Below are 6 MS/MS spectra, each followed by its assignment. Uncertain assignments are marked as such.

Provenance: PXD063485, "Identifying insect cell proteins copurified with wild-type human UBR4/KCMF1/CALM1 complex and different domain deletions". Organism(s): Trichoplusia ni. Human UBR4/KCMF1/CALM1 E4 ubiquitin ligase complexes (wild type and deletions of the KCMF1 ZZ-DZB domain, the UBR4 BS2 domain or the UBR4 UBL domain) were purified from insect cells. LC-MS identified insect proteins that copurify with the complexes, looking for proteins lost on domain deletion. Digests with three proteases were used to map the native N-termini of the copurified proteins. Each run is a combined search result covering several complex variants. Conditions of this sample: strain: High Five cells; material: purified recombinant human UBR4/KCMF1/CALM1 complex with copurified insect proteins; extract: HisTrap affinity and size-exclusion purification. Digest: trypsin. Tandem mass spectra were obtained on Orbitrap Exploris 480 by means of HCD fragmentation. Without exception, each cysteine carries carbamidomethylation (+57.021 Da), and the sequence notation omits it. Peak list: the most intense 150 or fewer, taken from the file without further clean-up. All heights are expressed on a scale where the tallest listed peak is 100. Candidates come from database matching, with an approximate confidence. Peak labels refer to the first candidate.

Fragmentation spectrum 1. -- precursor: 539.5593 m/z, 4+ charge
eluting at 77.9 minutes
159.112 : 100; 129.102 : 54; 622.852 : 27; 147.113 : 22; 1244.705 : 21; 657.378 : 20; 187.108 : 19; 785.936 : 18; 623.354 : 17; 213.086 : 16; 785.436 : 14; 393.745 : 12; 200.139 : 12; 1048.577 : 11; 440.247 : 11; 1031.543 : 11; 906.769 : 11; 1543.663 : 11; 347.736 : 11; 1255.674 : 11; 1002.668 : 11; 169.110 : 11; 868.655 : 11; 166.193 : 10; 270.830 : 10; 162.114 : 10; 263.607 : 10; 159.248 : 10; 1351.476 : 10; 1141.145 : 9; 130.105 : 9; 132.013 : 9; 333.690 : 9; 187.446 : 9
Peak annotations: 147.11 is y1, 393.75 is y7^2, 1048.58 is y9, 1244.71 is y11, 622.85 is y11^2, 785.44 is y14^2, 187.11 is b2, 129.10 is y1-H2O, 200.14 is y2-H2O, 1031.54 is y9-NH3, 440.25 is b5-H2O, 333.69 is b7-NH3^2, 159.11 is a2, 213.09 is internal PD, 130.11 is y1-H2O isotope, 623.35 is y11^2 isotope, 785.94 is y14^2 isotope
Best hit: SVVTAKPDIPVFDTRTLPAK (very likely)
Elemental formula: C98H163N25O29 | Monoisotopic mass: 2154.2049 Da | Matched intensity: 68% | From protein: Hemolin (LOC113502124, A0A7E5WF33) | Position in protein: 1007-1026 | Neutral mass: 2154.208 Da

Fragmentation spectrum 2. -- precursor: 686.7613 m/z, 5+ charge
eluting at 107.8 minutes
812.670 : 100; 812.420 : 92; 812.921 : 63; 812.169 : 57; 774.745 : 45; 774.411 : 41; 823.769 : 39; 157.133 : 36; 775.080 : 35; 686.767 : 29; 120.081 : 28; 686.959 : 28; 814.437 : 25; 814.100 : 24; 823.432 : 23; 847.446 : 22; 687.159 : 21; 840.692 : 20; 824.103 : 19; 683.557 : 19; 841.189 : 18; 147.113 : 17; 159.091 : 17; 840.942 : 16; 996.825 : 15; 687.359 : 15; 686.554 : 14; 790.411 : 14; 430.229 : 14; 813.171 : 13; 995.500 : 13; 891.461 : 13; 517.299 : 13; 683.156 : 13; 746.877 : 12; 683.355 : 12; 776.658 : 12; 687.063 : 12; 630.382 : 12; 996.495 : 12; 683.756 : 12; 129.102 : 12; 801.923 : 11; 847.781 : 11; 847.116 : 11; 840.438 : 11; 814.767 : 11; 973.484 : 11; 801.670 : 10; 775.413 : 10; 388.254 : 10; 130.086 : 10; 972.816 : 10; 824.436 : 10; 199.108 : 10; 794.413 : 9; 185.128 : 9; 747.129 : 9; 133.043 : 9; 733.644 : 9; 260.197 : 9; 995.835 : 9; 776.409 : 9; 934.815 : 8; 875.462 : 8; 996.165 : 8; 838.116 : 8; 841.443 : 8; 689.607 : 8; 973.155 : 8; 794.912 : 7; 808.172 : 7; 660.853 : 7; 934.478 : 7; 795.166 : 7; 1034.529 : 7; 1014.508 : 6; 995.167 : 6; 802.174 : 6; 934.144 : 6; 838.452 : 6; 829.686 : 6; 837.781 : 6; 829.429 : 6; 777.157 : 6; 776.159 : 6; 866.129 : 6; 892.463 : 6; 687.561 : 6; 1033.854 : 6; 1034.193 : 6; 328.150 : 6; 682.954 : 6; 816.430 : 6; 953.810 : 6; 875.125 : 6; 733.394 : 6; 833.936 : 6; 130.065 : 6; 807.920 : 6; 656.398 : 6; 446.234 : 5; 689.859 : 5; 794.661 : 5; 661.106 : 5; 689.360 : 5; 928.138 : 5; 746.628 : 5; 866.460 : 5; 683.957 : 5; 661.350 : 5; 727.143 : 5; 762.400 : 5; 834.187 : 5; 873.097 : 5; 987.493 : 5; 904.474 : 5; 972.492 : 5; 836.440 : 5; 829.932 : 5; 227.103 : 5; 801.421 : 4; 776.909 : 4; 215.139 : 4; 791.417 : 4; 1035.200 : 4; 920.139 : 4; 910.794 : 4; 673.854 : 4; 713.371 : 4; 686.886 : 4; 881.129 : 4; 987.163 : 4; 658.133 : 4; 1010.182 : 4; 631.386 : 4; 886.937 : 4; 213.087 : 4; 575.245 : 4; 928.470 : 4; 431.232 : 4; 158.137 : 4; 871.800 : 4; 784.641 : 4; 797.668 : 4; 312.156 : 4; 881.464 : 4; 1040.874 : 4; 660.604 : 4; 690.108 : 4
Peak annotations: 147.11 is y1, 260.20 is y2, 388.25 is y4, 517.30 is y5, 630.38 is y6, 790.41 is y7, 891.46 is y8, 446.23 is y8^2, 185.13 is b2, 774.41 is b20^3, 823.43 is b21^3, 847.12 is b22^3, 934.14 is b24^3, 1033.85 is b27^3, 129.10 is y1-H2O, 130.09 is y1-NH3, 157.13 is a2, 683.16 is prec-H2O^5, 683.36 is prec-NH3^5, 120.08 is imm. F, 133.04 is imm. C(cam), 158.14 is a2 isotope, 631.39 is y6 isotope, 683.56 is prec-NH3^5 isotope, 683.76 is prec-NH3^5 2nd isotope, 683.96 is prec-NH3^5 3rd isotope, 774.75 is b20^3 isotope, 775.08 is b20^3 2nd isotope, 775.41 is b20^3 3rd isotope, 791.42 is y7 isotope, 823.77 is b21^3 isotope, 824.10 is b21^3 2nd isotope, 824.44 is b21^3 3rd isotope, 847.45 is b22^3 isotope, 847.78 is b22^3 2nd isotope, 892.46 is y8 isotope, 934.48 is b24^3 isotope, 934.82 is b24^3 2nd isotope, 1034.19 is b27^3 isotope, 1034.53 is b27^3 2nd isotope
Best hit: ALAEDLYRQRSLLIMGRGYNFATCLEGALK (very likely)
Elemental formula: C151H245N43O44S2 | Monoisotopic mass: 3428.7697 Da | Matched intensity: 33% | From protein: glutamine--fructose-6-phosphate transaminase (isomerizing) (LOC113492741, A0A7E5VD55) | Position in protein: 522-551 | Neutral mass: 3428.770 Da

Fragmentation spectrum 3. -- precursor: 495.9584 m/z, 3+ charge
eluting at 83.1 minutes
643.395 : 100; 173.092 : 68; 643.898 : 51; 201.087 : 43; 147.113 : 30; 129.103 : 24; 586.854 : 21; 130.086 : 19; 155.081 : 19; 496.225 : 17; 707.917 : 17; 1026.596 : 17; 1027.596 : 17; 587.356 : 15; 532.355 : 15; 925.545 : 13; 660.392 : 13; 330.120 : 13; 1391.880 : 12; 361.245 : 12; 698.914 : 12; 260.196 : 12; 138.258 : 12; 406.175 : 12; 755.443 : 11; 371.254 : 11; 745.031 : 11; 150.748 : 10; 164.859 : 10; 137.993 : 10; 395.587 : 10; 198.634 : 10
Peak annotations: 147.11 is y1, 260.20 is y2, 361.25 is y3, 660.39 is y6, 586.85 is y11^2, 643.40 is y12^2, 707.92 is y13^2, 201.09 is b2, 129.10 is y1-H2O, 130.09 is y1-NH3, 698.91 is y13-H2O^2, 173.09 is a2, 587.36 is y11^2 isotope, 643.90 is y12^2 isotope
Best hit: AELARLATEVATLK (near certain)
Elemental formula: C65H116N18O21 | Monoisotopic mass: 1484.8562 Da | Matched intensity: 66% | From protein: WASH complex subunit 3 (LOC113497965, A0A7E5VZ56) | Position in protein: 340-353 | Neutral mass: 1484.853 Da

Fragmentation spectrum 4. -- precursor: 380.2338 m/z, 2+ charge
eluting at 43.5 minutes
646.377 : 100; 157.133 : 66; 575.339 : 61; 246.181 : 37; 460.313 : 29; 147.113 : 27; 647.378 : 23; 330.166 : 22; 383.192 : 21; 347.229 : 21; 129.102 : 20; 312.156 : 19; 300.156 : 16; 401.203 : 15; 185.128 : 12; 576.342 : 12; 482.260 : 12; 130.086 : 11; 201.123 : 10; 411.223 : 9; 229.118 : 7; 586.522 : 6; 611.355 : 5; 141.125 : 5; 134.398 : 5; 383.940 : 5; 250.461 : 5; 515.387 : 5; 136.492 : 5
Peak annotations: 147.11 is y1, 246.18 is y2, 347.23 is y3, 460.31 is y4, 575.34 is y5, 646.38 is y6, 185.13 is b2, 300.16 is b3, 129.10 is y1-H2O, 130.09 is y1-NH3, 157.13 is a2, 201.12 is internal TV, 229.12 is internal DL, 312.16 is internal DLT-H2O, 330.17 is internal DLT, 401.20 is internal ADLT, 576.34 is y5 isotope, 647.38 is y6 isotope
Best hit: LADLTVK (very likely)
Elemental formula: C34H62N8O11 | Monoisotopic mass: 758.4538 Da | Matched intensity: 86% | From protein: Proteasome subunit alpha type (LOC113495599, A0A7E5VPE7) | Position in protein: 182-188 | Neutral mass: 758.453 Da

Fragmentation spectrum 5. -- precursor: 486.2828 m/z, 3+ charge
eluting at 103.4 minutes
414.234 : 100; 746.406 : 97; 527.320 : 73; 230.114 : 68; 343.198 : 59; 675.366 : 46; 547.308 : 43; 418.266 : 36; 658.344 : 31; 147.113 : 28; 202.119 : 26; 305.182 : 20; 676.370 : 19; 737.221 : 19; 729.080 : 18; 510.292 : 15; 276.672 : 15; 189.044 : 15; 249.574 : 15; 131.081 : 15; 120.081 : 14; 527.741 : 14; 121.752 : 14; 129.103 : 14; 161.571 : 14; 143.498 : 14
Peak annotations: no assignments
Best hit: unknown
Neutral mass: 1455.827 Da

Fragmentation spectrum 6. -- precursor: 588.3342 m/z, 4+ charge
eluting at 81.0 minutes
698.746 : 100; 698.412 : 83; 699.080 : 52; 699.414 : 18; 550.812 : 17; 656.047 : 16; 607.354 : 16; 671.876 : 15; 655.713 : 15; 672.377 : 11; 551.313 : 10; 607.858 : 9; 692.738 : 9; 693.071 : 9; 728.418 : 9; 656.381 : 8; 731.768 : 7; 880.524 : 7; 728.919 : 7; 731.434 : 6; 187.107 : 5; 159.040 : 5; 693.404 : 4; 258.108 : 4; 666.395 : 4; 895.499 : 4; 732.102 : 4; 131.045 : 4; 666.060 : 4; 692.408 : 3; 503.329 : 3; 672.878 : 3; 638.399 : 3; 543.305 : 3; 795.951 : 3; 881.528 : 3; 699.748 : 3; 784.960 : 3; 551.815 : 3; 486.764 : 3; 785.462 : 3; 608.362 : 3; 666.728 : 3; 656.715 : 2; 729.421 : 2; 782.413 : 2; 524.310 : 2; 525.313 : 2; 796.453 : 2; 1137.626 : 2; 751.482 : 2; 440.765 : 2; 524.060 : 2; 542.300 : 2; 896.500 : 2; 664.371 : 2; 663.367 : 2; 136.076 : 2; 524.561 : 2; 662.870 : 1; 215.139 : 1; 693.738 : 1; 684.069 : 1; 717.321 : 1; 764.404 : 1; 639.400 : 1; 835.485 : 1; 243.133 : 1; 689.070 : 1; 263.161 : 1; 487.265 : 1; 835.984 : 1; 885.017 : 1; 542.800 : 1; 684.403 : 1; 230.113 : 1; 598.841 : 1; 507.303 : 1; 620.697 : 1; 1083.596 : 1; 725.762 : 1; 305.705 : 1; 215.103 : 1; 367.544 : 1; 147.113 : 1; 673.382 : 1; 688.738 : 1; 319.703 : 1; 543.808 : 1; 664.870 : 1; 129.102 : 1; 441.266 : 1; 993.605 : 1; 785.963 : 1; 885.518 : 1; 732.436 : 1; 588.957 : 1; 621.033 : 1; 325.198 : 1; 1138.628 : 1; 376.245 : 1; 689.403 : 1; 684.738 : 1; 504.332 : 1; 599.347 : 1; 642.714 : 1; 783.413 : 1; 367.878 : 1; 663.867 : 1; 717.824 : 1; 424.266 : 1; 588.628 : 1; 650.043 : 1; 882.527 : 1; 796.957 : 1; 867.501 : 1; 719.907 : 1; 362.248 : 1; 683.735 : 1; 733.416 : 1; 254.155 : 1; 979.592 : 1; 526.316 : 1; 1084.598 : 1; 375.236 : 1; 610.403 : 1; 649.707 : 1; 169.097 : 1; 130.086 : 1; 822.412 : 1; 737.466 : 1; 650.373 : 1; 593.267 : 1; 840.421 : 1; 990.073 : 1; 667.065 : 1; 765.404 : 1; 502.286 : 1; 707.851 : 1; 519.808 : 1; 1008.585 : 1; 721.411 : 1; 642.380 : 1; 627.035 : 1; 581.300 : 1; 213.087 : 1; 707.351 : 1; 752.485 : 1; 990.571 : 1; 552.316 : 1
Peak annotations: no assignments
Best hit: no reliable match
Neutral mass: 2349.308 Da